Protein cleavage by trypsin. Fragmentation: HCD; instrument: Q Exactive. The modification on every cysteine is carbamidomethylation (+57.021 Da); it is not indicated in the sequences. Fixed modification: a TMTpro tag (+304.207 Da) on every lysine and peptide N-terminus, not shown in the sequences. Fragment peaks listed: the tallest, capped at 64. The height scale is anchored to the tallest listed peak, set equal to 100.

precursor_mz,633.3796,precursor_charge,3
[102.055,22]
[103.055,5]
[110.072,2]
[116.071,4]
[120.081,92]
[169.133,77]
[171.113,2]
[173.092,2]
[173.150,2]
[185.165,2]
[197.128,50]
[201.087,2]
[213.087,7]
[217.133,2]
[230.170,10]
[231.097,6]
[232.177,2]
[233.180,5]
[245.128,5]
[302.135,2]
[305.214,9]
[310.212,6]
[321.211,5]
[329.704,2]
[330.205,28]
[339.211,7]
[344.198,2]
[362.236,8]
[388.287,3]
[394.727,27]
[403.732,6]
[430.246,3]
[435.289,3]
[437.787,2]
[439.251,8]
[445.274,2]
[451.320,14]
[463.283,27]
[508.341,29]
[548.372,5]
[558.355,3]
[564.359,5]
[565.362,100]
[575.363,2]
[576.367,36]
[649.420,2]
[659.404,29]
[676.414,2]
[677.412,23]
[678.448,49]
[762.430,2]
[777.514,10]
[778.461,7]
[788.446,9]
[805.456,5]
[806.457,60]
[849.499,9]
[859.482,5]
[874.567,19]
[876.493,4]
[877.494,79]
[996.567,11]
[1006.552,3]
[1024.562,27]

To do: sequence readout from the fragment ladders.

Precursor at m/z 633.3796 and 3+, hence neutral mass 1897.117 Da.

In the y series, reading runs from the C-terminus and begins at water plus a proton (19.018):
y1 451.320: +432.302 = K(+304.21)
y2 508.341: +57.021 = G
y3 565.362: +57.021 = G
y4 678.448: +113.086 = L/I
y5 777.514: +99.066 = V
y6 874.567: +97.053 = P
Whole peptide (MH+) minus the last y ion: 1023.56 = a gap (residues unknown)

b series | from N-terminus | start H+ (1.007):
b1 362.236: +361.229 = G with the terminal +304.21
b2 463.283: +101.047 = T
b3 576.367: +113.084 = L/I
b4 677.412: +101.045 = T
b5 806.457: +129.045 = E
b6 877.494: +71.037 = A
b7 1024.562: +147.068 = F

Peptide: GTLTEAFPVLGGK | calculated mass: 1897.117 Da. Telling L from I takes more than these masses.

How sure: 99%
Fragment matches:
imm. E: 102.055
imm. F: 120.081
internal PV-28: 169.133
internal LG: 171.113
internal EA-28: 173.092
internal PV: 197.128
internal EA: 201.087
internal TE-18: 213.087
internal FP-28: 217.133
internal TE: 231.097
internal FP: 245.128
internal TEA: 302.135
whole tag: 305.214
internal PVL: 310.212
internal FPV: 344.198
b1: 362.236
a2: 435.289
y6(2+): 437.787
b2-18: 445.274
y1: 451.320
b2: 463.283
y2: 508.341
a3: 548.372
b3-18: 558.355
y3: 565.362
b3: 576.367
a4: 649.420
b4-18: 659.404
b4: 677.412
y4: 678.448
y5: 777.514
a5: 778.461
b5-18: 788.446
b5: 806.457
a6: 849.499
b6-18: 859.482
y6: 874.567
b6: 877.494
a7: 996.567
b7-18: 1006.552
b7: 1024.562